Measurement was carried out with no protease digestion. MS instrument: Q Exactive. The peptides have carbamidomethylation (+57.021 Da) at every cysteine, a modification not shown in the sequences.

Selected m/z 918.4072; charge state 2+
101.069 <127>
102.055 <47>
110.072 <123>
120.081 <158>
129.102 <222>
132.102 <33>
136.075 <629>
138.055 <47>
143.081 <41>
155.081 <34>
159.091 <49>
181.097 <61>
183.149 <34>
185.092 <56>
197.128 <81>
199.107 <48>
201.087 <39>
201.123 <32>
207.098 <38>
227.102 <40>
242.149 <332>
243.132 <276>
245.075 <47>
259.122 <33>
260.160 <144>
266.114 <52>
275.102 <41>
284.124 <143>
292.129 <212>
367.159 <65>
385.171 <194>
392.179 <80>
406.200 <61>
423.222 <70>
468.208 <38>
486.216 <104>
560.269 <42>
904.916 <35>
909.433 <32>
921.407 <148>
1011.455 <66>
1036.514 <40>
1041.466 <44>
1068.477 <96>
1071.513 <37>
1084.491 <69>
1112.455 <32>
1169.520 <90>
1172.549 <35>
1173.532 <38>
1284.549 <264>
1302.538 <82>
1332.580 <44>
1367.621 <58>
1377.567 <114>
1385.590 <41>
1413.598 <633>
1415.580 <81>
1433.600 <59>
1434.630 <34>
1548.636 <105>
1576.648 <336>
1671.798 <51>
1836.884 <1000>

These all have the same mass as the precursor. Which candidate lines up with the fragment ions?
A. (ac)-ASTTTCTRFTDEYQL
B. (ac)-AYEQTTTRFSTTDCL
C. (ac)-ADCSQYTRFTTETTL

The answer is A. A count of matched b and y ions gives 13 for A, 2 for B and 1 for C.

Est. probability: 0.99
Peak identities: 132.10 y1 +L, 260.16 y2 +Q, 423.22 y3 +Y, 1071.51 y8, 1172.55 y9 +T, 1332.58 y10 +C, 201.09 b2 +(ac)-AS, 921.41 b8, 1068.48 b9 +F, 1169.52 b10 +T, 1284.55 b11 +D, 1413.60 b12 +E, 1576.65 b13 +Y, 242.15 y2-H2O, 243.13 y2-NH3, 406.20 y3-NH3, 284.12 b3-H2O, 385.17 b4-H2O, 486.22 b5-H2O, 1385.59 a12, 245.08 internal-DE, 292.13 internal-YQ, 101.07 imm. Q, 102.06 imm. E, 120.08 imm. F, 136.08 imm. Y